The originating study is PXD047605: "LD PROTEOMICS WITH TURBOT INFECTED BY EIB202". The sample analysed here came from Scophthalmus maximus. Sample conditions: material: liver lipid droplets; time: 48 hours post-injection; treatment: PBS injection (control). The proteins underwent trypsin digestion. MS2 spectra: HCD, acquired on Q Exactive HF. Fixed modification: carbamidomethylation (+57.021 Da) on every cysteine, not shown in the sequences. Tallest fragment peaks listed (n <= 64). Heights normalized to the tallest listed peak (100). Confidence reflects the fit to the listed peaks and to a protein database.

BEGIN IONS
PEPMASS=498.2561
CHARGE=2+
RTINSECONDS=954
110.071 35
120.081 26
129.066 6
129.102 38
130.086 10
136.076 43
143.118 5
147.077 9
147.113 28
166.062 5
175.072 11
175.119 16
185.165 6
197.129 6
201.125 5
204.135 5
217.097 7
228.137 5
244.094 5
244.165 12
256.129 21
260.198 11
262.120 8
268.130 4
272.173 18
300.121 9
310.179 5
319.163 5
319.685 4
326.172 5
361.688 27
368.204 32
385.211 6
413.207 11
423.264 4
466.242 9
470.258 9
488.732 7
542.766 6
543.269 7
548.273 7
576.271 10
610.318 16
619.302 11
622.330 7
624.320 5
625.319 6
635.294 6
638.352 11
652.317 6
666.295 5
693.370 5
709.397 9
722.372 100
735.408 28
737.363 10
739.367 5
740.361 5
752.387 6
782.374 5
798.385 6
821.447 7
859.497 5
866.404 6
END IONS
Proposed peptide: SSVPSDLYK [near certain]
Elemental formula: C44H70N10O16
Theoretical neutral mass: 994.4971 Da
Precursor mass error: +0.5 ppm
Explained intensity: 44%
Bonds covered: 6 of 8
Annotation: y1-H2O at 129.102; y1-NH3 at 130.086; immonium Y at 136.076; a2 at 147.077; y1 at 147.113; b2 at 175.072; b3-H2O at 256.129; internal PSD at 300.121; y2 at 310.179; y6++ at 361.688; internal PSDL at 413.207; y3 at 423.264; internal PSDLY at 576.271; y5 at 625.319; y6 at 722.372; y7 at 821.447